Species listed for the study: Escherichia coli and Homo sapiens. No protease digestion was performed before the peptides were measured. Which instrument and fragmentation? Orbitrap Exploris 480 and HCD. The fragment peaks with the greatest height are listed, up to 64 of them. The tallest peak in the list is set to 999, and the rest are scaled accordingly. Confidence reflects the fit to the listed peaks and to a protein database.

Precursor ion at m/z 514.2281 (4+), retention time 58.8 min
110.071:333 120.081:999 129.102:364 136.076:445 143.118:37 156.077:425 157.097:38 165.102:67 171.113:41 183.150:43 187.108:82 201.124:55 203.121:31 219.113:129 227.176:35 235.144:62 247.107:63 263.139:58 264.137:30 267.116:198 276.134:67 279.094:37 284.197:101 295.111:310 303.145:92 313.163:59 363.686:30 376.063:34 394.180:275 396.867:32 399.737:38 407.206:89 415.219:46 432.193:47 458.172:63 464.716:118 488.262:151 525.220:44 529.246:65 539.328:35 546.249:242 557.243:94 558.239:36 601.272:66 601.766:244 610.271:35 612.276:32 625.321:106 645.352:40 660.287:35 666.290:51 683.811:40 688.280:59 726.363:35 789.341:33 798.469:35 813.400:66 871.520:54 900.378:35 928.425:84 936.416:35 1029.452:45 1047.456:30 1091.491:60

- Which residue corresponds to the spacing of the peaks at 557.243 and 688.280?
  It works out to 131.037, which fits methionine (M) (residue mass 131.040).

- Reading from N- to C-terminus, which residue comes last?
  That is histidine (H).

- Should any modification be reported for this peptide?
  None to report.

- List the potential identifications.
  YMVYMFQYDSTHGKFH
Confidence in the match: 99%

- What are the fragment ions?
  110.071: imm H, 120.081: imm F, 136.076: imm Y, 156.077: y1, 235.144: int. VY-CO, 263.139: int. VY, 267.116: a2, 276.134: int. FQ, 295.111: b2, 303.145: y2, 313.163: y5^2+, 363.686: y6^2+, 394.180: b3, 407.206: y7^2+, 464.716: y8^2+, 488.262: y4, 525.220: int. MVYM, 529.246: a4, 546.249: y9^2+, 557.243: b4, 601.272: y10-H2O^2+, 601.766: y10-NH3^2+, 625.321: y5, 660.287: a5, 683.811: y11^2+, 688.280: b5, 726.363: y6, 813.400: y7, 928.425: y8, 1091.491: y9

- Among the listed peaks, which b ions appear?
  b2, b3, b4 and b5.

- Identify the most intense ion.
  m/z 120.081 is identified as imm F, representing the immonium ion of phenylalanine.

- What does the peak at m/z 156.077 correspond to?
  That's y1 at m/z 156.077, in other words the last residue (H), charge 1+.

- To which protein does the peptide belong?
  Glyceraldehyde-3-phosphate dehydrogenase (GAPDH, P04406, Homo sapiens), residues 42 to 57.